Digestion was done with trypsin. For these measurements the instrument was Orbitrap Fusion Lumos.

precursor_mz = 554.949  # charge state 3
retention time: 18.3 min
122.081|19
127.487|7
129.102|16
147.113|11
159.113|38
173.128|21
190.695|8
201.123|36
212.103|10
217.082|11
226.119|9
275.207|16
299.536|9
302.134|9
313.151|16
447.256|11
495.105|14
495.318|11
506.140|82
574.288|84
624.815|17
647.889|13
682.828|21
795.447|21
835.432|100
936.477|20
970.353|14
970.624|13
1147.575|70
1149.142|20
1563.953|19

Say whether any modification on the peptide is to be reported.
Nope.

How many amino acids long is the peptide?
A total of 15 residues.

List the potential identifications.
ISVDTPNTPQYGDKK
Est. probability: 99%
Could also be: -

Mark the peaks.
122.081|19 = ?
127.487|7 = ?
129.102|16 = y1-H2O
147.113|11 = y1
159.113|38 = ?
173.128|21 = a2
190.695|8 = ?
201.123|36 = b2
212.103|10 = int PN
217.082|11 = int DT
226.119|9 = int PQ
275.207|16 = y2
299.536|9 = ?
302.134|9 = int SVD
313.151|16 = int TPN
447.256|11 = y4
495.105|14 = ?
495.318|11 = ?
506.140|82 = ?
574.288|84 = y10²⁺
624.815|17 = y11²⁺
647.889|13 = ?
682.828|21 = ?
795.447|21 = ?
835.432|100 = y7
936.477|20 = y8
970.353|14 = ?
970.624|13 = ?
1147.575|70 = y10
1149.142|20 = ?
1563.953|19 = ?